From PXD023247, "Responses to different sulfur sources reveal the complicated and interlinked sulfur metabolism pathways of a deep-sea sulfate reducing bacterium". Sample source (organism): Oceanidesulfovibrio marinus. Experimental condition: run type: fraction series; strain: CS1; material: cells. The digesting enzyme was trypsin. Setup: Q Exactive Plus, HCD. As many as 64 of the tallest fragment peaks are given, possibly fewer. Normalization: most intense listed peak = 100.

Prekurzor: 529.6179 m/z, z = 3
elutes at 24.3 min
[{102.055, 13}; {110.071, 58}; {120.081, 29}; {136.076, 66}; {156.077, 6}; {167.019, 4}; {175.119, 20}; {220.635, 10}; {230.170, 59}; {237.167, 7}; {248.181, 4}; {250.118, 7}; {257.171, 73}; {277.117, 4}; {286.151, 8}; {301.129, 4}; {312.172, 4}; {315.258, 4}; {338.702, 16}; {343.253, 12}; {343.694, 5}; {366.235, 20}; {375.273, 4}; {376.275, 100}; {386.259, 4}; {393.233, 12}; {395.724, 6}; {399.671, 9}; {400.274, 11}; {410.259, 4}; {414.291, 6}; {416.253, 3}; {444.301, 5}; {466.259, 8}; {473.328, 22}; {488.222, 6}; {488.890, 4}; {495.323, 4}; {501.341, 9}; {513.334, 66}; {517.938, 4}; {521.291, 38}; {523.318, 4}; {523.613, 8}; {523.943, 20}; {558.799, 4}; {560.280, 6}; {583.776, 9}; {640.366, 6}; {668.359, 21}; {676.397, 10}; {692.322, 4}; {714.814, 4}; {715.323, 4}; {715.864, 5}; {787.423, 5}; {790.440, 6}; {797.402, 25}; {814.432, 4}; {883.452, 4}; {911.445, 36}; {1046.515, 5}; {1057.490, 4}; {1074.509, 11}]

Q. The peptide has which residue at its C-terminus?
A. Lysine (K)

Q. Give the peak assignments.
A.
376.275 y1 +K(tmt)
513.334 y2 +H
257.171 y2++
676.397 y3 +Y
338.702 y3++
790.440 y4 +N
395.724 y4++
393.233 b1 +(tmt)-Y
521.291 b2 +Q
668.359 b3 +F
797.402 b4 +E
911.445 b5 +N
1074.509 b6 +Y
495.323 y2-H2O
1057.490 b6-NH3
640.366 a3
883.452 a5
1046.515 a6
523.613 precursor-H2O+++
523.943 precursor-NH3+++
277.117 FE internal
301.129 YH internal
102.055 imm(E)
110.071 imm(H)
120.081 imm(F)
136.076 imm(Y)
230.170 intact tag

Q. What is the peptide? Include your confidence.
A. (tmt)-YQFENYHK(tmt) (very high, 99%)

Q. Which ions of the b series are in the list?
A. b1, b2, b3, b4, b5 and b6.

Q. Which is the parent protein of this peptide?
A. Phosphoenolpyruvate-protein phosphotransferase (ptsP, A0A6P1ZKA8), residues 250 to 257.

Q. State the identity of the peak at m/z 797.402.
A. The ion at m/z 797.402 is b4, corresponding to the first 4 residues (YQFE), charge 1+.